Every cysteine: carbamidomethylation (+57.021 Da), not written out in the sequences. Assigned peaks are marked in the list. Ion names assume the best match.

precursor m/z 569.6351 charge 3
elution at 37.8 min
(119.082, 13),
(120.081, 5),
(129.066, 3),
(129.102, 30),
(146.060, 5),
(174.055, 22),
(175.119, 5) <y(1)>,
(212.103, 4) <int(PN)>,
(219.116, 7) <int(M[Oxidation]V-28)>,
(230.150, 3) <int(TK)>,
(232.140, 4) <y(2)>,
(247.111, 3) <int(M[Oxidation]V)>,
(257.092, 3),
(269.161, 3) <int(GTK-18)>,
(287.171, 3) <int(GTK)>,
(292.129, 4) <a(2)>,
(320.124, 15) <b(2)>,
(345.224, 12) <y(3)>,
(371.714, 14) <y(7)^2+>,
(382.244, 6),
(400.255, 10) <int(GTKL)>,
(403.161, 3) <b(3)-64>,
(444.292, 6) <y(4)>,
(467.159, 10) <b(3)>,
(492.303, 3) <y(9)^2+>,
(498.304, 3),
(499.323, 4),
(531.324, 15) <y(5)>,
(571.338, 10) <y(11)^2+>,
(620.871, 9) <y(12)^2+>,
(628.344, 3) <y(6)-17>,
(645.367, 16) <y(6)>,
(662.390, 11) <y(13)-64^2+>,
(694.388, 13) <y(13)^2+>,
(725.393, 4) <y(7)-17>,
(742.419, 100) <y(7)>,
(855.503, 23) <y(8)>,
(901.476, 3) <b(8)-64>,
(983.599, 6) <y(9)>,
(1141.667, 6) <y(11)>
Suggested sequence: TW[Dioxidation]M[Oxidation]VGTKLPNSVLGR (0.90)
Theoretical neutral mass: 1705.8821 Da | Bonds covered: 12 of 14 | Source protein: EH domain-containing protein 2 (EHD2, Q9NZN4) | Taxon: Homo sapiens | Order taken from the database: T1-W2, G5-T6

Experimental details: organism=Homo sapiens. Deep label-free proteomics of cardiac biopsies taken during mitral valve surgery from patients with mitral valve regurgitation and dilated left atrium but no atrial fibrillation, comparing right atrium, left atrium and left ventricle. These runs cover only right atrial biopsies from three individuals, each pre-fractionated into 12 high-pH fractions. Sample conditions: material: right atrium biopsy; clinical group: mitral valve regurgitation; fraction: 6. Proteolysis was carried out with trypsin. The instrument in this experiment was Q Exactive; ions were fragmented by HCD.